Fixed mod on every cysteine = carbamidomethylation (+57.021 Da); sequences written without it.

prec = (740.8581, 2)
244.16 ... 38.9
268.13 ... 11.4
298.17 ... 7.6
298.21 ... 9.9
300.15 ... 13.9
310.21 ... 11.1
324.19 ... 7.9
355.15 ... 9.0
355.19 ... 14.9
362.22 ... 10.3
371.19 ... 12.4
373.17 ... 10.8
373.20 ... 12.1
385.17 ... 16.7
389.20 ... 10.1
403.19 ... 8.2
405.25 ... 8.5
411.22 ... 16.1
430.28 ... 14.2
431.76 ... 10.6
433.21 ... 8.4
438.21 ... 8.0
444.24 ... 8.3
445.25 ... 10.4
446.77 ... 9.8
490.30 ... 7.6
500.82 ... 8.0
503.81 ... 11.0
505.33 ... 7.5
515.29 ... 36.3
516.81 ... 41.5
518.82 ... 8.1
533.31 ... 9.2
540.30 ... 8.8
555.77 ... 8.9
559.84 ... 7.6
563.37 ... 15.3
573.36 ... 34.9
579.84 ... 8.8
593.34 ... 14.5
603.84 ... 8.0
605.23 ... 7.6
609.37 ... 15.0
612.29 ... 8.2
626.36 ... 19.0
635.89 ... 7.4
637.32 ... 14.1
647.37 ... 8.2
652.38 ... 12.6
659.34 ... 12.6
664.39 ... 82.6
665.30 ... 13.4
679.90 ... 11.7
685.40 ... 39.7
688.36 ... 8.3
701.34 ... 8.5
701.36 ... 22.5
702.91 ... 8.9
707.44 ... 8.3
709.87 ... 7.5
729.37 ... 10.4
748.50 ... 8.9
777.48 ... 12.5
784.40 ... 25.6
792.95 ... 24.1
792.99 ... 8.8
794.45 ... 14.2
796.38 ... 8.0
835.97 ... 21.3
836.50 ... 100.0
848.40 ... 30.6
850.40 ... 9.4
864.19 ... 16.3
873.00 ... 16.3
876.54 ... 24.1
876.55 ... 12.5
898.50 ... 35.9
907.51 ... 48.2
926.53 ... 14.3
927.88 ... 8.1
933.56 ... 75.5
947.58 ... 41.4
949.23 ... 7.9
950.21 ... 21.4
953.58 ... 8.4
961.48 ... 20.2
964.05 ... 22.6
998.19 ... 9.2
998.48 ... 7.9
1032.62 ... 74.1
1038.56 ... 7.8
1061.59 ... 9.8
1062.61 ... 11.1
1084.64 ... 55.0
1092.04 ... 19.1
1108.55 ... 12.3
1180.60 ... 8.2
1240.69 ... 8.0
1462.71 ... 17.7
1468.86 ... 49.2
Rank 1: DVSAFLM[Oxidation]WAAEPK
ID confidence: 90%
Modified residues: oxidation on M7 | Formula: C68H101N15O20S | Precursor mass error: -3.5 ppm | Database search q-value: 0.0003 | Protein: Cytochrome c1 (CCNA_00507, A0A0H3C704) | Protein's organism: Caulobacter vibrioides | Order not shown by the fragments: D1-A4, P12-K13
Peaks accounted for:
244.16,y2
355.15,b4-H2O
355.19,y3-H2O
373.17,b4
373.20,y3
515.29,y5
701.36,y6
784.40,y7-CH4SO
848.40,y7
961.48,y8
1108.55,y9
Likely interfering peptide: LADAVRPLPVLAASDVTLAHAVIPHALAR (4+, m/z 740.18): b3 300.15, y4 430.28, b6 626.36, y6 664.39, y8 876.54, b10 1032.62, y10 1084.64

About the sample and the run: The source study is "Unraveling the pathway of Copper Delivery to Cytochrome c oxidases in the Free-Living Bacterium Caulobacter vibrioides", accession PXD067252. This one is from Caulobacter vibrioides NA1000. Recorded for this sample: strain: NA1000; material: whole cells. The protease here was trypsin. Recorded on timsTOF Pro.